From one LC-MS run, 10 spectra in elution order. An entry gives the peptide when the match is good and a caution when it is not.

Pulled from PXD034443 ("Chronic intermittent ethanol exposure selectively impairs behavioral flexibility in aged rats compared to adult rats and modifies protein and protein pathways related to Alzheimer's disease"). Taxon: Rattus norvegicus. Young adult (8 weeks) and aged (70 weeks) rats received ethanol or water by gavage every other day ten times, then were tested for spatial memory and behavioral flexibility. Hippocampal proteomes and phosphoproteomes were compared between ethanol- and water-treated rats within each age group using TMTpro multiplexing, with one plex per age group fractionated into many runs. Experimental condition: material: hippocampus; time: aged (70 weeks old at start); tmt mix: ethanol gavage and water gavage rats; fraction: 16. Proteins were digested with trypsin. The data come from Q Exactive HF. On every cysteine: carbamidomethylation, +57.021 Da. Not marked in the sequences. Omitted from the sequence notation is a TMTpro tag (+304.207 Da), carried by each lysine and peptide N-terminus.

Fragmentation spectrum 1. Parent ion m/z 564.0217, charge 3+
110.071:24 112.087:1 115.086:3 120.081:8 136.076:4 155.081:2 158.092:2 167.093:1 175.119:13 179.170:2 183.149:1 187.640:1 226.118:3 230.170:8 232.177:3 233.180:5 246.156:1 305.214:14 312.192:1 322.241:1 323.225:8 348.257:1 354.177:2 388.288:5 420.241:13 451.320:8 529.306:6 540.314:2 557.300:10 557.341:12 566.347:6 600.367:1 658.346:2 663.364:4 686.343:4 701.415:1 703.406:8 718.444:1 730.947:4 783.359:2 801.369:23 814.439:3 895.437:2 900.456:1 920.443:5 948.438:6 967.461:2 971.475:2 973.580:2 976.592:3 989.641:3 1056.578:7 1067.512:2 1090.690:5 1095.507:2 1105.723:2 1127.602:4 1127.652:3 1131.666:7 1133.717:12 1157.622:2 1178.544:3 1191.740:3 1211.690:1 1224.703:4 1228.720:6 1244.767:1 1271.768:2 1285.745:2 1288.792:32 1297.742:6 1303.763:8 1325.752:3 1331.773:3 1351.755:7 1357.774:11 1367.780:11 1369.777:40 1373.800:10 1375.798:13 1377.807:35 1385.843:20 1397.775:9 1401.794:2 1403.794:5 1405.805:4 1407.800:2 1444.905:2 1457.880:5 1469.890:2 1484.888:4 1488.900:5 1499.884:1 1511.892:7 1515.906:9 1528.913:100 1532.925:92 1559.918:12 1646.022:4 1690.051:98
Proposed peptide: PPTTKPLTAR (strong, 90%)
Cleavage: one end was not made by the enzyme
Assignments:
ion	m/z
immonium R-17	112.087
y1-17	158.092
y1	175.119
y2	246.156
cleaved tag	305.214
y5-17	540.314
y5	557.341
b3	600.367
b4	701.415
y6	989.641
y7	1090.690
a5	1105.723
b5	1133.717
y8	1191.740
y9-17	1271.768
y9	1288.792
b8	1444.905
p	1690.051

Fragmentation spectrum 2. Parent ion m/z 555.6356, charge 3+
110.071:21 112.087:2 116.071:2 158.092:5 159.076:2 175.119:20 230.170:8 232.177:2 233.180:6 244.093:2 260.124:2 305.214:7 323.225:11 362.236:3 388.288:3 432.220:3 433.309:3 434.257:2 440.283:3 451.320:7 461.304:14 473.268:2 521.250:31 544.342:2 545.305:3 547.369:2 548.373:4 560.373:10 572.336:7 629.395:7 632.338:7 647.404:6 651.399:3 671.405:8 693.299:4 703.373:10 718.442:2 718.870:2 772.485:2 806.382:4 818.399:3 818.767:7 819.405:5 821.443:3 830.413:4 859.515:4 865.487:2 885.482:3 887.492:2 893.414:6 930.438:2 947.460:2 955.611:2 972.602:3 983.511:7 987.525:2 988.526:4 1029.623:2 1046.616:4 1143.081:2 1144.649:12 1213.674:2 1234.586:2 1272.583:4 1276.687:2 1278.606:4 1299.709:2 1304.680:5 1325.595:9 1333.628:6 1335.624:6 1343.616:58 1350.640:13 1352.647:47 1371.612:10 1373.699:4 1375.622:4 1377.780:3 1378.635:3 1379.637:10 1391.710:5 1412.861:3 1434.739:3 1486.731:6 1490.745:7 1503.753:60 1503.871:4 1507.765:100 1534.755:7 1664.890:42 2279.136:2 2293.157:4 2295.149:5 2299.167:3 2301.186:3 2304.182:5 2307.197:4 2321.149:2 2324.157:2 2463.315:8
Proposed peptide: GVVSAQDASLQER as its M+1 isotope (strong, 90%)
Assignments:
ion	m/z
immonium R-17	112.087
y1-17	158.092
y1	175.119
cleaved tag	305.214
b1	362.236
y3	432.220
a2	433.309
b2	461.304
y4	545.305
b3	560.373
b4-18	629.395
y5	632.338
b4	647.404
y6	703.373
b5	718.442
y7	818.399
y7 iso1	819.405

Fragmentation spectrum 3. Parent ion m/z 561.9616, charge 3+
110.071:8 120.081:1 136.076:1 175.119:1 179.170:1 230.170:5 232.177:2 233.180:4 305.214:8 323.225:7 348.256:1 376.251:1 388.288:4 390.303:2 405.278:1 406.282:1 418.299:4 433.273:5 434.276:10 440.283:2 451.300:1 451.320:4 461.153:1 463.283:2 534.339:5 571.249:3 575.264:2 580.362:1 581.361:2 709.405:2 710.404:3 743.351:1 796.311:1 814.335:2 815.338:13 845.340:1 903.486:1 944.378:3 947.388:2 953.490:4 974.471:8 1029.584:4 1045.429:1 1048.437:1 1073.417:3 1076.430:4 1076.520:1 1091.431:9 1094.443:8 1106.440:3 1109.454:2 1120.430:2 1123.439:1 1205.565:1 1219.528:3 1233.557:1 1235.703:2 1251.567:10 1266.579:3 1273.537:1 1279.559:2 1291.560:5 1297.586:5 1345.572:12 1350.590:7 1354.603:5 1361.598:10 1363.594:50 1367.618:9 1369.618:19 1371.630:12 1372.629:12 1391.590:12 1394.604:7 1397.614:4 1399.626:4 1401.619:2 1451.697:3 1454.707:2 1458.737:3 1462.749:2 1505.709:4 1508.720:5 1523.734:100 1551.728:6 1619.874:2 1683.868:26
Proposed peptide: IYEQDEEK with a sodium ion in place of a proton (+21.982 Da); the site is not settled (weak, 40%)
Assignments:
ion	m/z
immonium Y	136.076
cleaved tag	305.214
a1	390.303
b1	418.299
y1	451.320
y2	580.362
b2	581.361
b3	710.404
b5	953.490
y5	974.471
a7	1205.565
b7	1233.557
y7	1266.579
p	1683.868

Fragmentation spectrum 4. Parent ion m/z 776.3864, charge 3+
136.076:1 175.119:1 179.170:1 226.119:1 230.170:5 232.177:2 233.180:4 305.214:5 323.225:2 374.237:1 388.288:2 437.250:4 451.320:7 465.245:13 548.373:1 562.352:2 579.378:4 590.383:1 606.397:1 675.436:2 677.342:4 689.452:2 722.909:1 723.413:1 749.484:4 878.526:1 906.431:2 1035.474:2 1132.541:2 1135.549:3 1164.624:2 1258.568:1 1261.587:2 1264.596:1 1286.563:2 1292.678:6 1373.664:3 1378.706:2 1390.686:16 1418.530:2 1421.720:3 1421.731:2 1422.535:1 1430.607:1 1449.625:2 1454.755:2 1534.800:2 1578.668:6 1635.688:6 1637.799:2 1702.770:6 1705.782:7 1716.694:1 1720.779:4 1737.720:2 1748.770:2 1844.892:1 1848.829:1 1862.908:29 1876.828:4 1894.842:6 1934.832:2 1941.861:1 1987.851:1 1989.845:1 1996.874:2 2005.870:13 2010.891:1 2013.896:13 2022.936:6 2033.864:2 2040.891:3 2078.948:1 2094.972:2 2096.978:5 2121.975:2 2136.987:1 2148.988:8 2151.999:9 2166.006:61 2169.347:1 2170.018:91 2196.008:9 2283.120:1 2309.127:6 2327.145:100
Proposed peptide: no peptide assigned

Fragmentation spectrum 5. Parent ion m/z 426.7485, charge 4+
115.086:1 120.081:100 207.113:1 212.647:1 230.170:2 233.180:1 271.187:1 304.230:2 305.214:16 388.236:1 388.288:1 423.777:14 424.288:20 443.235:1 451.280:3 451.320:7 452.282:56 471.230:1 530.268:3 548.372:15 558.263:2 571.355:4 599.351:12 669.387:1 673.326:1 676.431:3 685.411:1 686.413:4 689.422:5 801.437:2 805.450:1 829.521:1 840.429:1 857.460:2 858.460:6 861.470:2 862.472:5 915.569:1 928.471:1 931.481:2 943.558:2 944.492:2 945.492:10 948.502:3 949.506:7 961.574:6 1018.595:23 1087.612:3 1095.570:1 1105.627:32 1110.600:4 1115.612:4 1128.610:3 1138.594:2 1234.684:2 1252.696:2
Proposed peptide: FFSGDR(me)GAPK (strong, 90%)
Assignments:
ion	m/z
immonium F	120.081
cleaved tag	305.214
y5^2+	423.777
a1	424.288
y1	451.320
b1	452.282
y2	548.372
a2	571.355
b2	599.351
y4	676.431
y5-17	829.521
y6-18	943.558
y6	961.574
y7	1018.595
y8-18	1087.612
y8	1105.627
b8-18	1138.594
y9-18	1234.684
y9	1252.696

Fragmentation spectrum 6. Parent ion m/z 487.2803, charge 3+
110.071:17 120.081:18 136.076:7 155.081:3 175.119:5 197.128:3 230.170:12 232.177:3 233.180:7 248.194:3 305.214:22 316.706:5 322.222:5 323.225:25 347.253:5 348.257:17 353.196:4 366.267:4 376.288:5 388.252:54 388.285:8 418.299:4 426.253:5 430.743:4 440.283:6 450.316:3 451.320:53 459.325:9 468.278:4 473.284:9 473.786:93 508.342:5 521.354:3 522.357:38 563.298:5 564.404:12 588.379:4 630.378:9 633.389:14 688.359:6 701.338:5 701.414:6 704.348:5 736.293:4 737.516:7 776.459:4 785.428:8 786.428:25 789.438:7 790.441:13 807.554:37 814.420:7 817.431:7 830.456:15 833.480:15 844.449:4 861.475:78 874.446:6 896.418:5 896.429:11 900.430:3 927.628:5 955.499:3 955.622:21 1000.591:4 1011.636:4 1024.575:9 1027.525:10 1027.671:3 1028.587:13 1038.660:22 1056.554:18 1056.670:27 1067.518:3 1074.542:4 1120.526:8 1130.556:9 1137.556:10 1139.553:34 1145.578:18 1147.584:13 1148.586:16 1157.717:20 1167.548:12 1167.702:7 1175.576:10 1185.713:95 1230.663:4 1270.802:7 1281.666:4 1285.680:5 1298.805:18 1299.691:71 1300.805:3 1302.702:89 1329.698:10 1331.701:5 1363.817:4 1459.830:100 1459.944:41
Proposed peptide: VPEEDLK with a sodium ion in place of a proton (+21.982 Da); the site is not settled (weak, 40%)
Assignments:
ion	m/z
cleaved tag	305.214
a1	376.288
y1	451.320
y2	564.404
b3	630.378
y3	701.414
y4	830.456
b5	896.429
y6	1056.554
p	1459.830

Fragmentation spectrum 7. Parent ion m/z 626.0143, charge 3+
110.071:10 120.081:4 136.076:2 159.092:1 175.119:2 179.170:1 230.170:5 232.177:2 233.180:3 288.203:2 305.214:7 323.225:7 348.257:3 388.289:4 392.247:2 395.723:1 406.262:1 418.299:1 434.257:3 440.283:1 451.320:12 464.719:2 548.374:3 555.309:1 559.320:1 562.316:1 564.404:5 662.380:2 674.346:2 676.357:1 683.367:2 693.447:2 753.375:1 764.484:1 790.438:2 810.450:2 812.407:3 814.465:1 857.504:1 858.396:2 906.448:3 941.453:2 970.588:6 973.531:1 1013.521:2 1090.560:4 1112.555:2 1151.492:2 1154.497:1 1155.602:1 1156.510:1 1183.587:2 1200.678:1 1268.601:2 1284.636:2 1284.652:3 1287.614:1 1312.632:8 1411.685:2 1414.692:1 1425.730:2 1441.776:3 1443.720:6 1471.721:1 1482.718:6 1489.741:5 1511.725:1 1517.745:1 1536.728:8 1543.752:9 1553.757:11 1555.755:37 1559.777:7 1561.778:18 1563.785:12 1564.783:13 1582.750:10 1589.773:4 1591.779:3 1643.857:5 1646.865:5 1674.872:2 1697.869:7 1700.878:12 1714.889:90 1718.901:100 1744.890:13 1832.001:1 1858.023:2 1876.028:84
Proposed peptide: unassigned

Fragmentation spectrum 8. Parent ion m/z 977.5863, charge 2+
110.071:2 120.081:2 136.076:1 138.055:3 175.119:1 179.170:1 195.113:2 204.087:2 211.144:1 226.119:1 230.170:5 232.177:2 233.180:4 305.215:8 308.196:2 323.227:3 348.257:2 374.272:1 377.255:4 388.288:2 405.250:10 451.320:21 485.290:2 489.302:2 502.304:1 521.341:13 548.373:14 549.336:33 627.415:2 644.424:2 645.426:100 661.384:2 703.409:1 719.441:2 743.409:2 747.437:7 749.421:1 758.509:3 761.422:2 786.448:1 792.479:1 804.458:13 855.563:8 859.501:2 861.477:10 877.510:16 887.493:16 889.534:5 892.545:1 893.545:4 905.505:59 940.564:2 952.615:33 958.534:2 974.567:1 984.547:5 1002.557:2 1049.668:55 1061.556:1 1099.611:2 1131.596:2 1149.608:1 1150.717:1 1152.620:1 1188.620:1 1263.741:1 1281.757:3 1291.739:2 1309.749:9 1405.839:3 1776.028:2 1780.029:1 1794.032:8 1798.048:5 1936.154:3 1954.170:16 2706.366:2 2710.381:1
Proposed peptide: PFPTGTPPPLPPK (very strong, 99%)
Assignments:
ion	m/z
immonium F	120.081
int. PP	195.113
int. PL	211.144
cleaved tag	305.215
int. PPL	308.196
a1	374.272
int. PPPL	405.250
y1	451.320
int. PPPLP	502.304
a2	521.341
y2	548.373
b2	549.336
y3-18	627.415
y3	645.426
a4	719.441
b4	747.437
y4	758.509
b5-18	786.448
b5	804.458
y5	855.563
a6	877.510
b6-18	887.493
b6	905.505
y6	952.615
a7	974.567
b7-18	984.547
b7	1002.557
y7	1049.668
b8	1099.611
y8	1150.717
a10	1281.757
b10-18	1291.739
b10	1309.749
y11	1405.839
p	1954.170

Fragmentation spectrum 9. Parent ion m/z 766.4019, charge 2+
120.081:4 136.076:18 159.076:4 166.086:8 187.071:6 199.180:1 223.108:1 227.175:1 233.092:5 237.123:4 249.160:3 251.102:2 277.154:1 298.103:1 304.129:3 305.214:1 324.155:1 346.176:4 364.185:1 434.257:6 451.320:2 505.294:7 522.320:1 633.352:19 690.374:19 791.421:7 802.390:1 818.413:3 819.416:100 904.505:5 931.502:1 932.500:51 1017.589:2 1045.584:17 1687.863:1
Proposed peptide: EAQGEILYSAF (very strong, 99%)
Cleavage: one end was not made by the enzyme
Assignments:
ion	m/z
immonium F	120.081
immonium Y	136.076
int. SA	159.076
y1	166.086
int. GE	187.071
int. IL-28	199.180
int. YS-28	223.108
int. IL	227.175
int. YS-18	233.092
y2	237.123
int. LY-28	249.160
int. YS	251.102
int. LY	277.154
cleaved tag	305.214
y3	324.155
int. LYS-18	346.176
int. LYS	364.185
b1	434.257
b2	505.294
b3	633.352
b4	690.374
a5	791.421
b5-17	802.390
b5	819.416
a6	904.505
b6	932.500
a7	1017.589
b7	1045.584

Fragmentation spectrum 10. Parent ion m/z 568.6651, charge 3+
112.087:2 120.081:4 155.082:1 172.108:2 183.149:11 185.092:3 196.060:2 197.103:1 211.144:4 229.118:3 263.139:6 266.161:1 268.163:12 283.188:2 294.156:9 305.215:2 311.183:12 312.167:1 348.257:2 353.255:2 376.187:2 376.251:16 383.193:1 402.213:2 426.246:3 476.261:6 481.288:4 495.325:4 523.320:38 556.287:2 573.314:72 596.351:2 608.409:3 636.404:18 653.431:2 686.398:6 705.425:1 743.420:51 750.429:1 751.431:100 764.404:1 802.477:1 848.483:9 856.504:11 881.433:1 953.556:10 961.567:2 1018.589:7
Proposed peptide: AFIDPLGLPGRPF (very strong, 99%)
Cleavage: one end was not made by the enzyme
Assignments:
ion	m/z
immonium R-17	112.087
immonium F	120.081
int. PG	155.082
int. PL-28	183.149
int. PL	211.144
int. ID	229.118
y2	263.139
int. PLG	268.163
cleaved tag	305.215
int. PGR	311.183
a1	348.257
int. FID	376.187
b1	376.251
int. DPLG	383.193
y3-17	402.213
y4	476.261
a2	495.325
b2	523.320
y5-17	556.287
y5	573.314
a3	608.409
b3	636.404
y6	686.398
y7	743.420
b4	751.431
b5	848.483
y8	856.504
y9	953.556
b6	961.567
b7	1018.589